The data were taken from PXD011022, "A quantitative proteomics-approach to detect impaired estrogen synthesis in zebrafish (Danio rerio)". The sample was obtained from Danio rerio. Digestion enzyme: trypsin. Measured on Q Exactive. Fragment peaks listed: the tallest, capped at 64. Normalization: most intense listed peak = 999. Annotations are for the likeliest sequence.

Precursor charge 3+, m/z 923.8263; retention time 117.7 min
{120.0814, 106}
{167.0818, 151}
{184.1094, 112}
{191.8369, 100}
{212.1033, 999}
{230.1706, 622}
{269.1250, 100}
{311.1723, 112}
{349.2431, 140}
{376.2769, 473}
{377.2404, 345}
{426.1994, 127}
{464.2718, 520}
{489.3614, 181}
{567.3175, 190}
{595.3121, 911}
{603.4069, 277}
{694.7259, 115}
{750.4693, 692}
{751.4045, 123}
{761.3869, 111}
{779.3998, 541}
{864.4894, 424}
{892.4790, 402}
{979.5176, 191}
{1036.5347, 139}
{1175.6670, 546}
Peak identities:
* 120.0814 = immonium F
* 184.1094 = internal PN-CO
* 212.1033 = internal PN
* 230.1706 = cleaved tag
* 269.1250 = internal GPN
* 311.1723 = internal PNV
* 349.2431 = a1
* 376.2769 = y1
* 377.2404 = b1
* 426.1994 = internal PNVD
* 464.2718 = b2
* 489.3614 = y2
* 567.3175 = a3
* 595.3121 = b3
* 603.4069 = y3
* 750.4693 = y4
* 751.4045 = a5
* 761.3869 = b5-H2O
* 779.3998 = b5
* 864.4894 = a6
* 892.4790 = b6
* 979.5176 = b7
* 1036.5347 = b8
* 1175.6670 = y8
Top candidate: (tmt)-FSMPSISGPNFSLPNVDFNLK(tmt) (confidence 99%)
Mods: a TMT 6/10/11-plex tag on the N-terminus and a TMT 6/10/11-plex tag on K21 | Molecular formula: C122[13C]8H199N27[15N]2O35S | Monoisotopic mass: 2768.4613 Da | Intensity explained: 96% | Protein match: AHNAK nucleoprotein (ahnak, F1QZ50) | Taxon: Danio rerio | Precursor neutral mass: 2768.457 Da | Order taken from the database: P4-S5, P9-L13, P14-D17